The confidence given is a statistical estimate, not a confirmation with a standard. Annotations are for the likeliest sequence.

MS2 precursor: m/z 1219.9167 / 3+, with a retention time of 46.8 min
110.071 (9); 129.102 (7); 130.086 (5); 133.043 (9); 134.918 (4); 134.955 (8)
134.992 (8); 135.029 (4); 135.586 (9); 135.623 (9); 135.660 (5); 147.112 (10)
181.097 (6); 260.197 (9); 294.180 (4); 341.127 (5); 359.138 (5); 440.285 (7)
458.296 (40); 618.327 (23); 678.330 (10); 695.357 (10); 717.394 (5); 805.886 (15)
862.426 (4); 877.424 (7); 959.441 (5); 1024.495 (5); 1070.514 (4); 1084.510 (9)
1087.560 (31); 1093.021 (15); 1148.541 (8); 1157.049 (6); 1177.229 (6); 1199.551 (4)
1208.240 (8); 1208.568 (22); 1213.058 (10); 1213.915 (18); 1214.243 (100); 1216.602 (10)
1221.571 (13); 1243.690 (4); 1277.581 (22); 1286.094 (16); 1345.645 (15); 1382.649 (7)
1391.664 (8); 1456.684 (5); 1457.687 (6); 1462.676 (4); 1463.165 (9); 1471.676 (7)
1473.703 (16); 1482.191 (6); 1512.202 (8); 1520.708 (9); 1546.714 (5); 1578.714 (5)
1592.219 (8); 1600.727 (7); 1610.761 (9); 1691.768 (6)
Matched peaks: y1 = 147.11 | y2 = 260.20 | y4 = 458.30 | y5 = 618.33 | y6 = 717.39 | y7 = 877.42 | y9 = 1087.56 | y10 = 1216.60 | y11 = 1345.65 | y12 = 1473.70 | y13 = 1610.76 | y13²⁺ = 805.89 | y14²⁺ = 862.43 | y24²⁺ = 1482.19 | y29³⁺ = 1177.23 | b6 = 695.36 | b11 = 1243.69 | b17²⁺ = 1024.50 | b18²⁺ = 1093.02 | b19²⁺ = 1157.05 | b20²⁺ = 1221.57 | b21²⁺ = 1286.09 | b25²⁺ = 1520.71 | b26²⁺ = 1600.73 | y1-H2O = 129.10 | y1-NH3 = 130.09 | y4-H2O = 440.29 | y12-NH3 = 1456.68 | b6-NH3 = 678.33 | b16-NH3²⁺ = 959.44 | b18-NH3²⁺ = 1084.51 | b19-NH3²⁺ = 1148.54 | b20-NH3²⁺ = 1213.06 | b21-NH3²⁺ = 1277.58 | b23-NH3²⁺ = 1382.65 | b25-NH3²⁺ = 1512.20 | b26-NH3²⁺ = 1592.22 | prec-H2O³⁺ = 1213.92 | prec-NH3³⁺ = 1214.24 | int(C(cam)PT-H2O) = 341.13 | int(C(cam)PT) = 359.14 | Imm-H = 110.07 | Imm-C(cam) = 133.04 | y12-NH3 isotope = 1457.69
Putative peptide: QGPQQRPPLLQQC(cam)C(cam)NELHQEEPLC(cam)VC(cam)PTLK
ID confidence: fairly high, 90%
Modified residues: carbamidomethylation on C13, carbamidomethylation on C14, carbamidomethylation on C24 and carbamidomethylation on C26
Molecular formula: C153H249N47O49S4
Error: -1.0 ppm
Explained intensity: 80%
Bond coverage: 15 of 29
Precursor neutral mass: 3656.728 Da
Peptide ends: one end was not made by the enzyme

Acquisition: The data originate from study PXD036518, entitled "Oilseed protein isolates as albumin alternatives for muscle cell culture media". The proteins had been digested by trypsin. The instrument in this experiment was Orbitrap Exploris 480; ions were fragmented by HCD.